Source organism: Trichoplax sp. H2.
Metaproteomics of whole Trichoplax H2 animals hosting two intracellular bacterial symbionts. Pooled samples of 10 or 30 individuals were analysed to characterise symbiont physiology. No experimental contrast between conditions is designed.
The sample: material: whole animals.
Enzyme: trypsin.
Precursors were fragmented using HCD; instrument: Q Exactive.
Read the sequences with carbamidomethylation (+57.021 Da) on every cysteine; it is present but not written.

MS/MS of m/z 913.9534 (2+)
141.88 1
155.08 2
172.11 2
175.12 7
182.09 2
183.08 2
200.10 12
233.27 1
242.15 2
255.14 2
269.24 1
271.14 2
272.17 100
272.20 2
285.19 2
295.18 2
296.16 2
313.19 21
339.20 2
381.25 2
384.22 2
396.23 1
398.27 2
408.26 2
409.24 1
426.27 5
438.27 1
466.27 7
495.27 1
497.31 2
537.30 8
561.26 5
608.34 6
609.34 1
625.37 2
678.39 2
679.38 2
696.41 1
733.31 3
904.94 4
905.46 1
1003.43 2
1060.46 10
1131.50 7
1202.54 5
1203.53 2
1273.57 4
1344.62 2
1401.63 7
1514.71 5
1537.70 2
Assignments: 175.12 = y1, 272.17 = y2, 561.26 = y5, 733.31 = y7, 1003.43 = y10, 1060.46 = y11, 1131.50 = y12, 1202.54 = y13, 1273.57 = y14, 1344.62 = y15, 1401.63 = y16, 1514.71 = y17, 200.10 = b2, 313.19 = b3, 426.27 = b4, 625.37 = b7, 696.41 = b8, 255.14 = y2-NH3, 182.09 = b2-H2O, 183.08 = b2-NH3, 295.18 = b3-H2O, 296.16 = b3-NH3, 408.26 = b4-H2O, 409.24 = b4-NH3, 466.27 = b5-NH3, 537.30 = b6-NH3, 608.34 = b7-NH3, 678.39 = b8-H2O, 679.38 = b8-NH3, 172.11 = a2, 285.19 = a3, 398.27 = a4, 904.94 = prec-H2O^2+, 242.15 = LGA internal, 271.14 = GNV internal
Call: QALLGAAAAGGNVGDSSDPR
Estimated probability: 0.99
Modifications: none
Formula: C74H123N25O29
Precursor mass error: +0.2 ppm
Share of listed intensity explained: 91%
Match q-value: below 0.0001
Precursor neutral mass: 1825.892 Da
Residues the ladder does not order: Q1-A2, G11-V13, G14-D15, S16-D18